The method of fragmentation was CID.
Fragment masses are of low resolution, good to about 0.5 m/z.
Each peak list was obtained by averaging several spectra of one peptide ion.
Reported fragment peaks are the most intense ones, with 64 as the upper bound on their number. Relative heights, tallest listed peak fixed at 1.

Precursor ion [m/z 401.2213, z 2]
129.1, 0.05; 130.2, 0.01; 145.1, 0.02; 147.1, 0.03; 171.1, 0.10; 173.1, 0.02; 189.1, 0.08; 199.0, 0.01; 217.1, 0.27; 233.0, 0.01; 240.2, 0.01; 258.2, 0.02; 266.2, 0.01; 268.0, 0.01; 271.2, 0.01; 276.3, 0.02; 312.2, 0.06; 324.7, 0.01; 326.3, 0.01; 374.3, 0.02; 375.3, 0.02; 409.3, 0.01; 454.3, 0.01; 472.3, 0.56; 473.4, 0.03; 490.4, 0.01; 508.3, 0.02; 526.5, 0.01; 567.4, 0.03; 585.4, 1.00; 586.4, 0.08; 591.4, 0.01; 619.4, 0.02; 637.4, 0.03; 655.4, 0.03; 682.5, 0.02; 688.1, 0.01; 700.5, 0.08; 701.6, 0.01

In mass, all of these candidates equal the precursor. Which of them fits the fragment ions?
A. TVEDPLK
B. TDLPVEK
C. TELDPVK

B

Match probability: 99%
Fragment assignments: [(129.1, "y1-H2O"), (147.1, "y1"), (189.1, "a2"), (217.1, "b2"), (258.2, "y2-H2O"), (276.3, "y2"), (312.2, "b3-H2O"), (375.3, "y3"), (472.3, "y4"), (473.4, "y4 M+1"), (567.4, "y5-H2O"), (585.4, "y5"), (586.4, "y5 M+1"), (637.4, "b6-H2O"), (655.4, "b6"), (700.5, "y6"), (701.6, "y6 M+1")]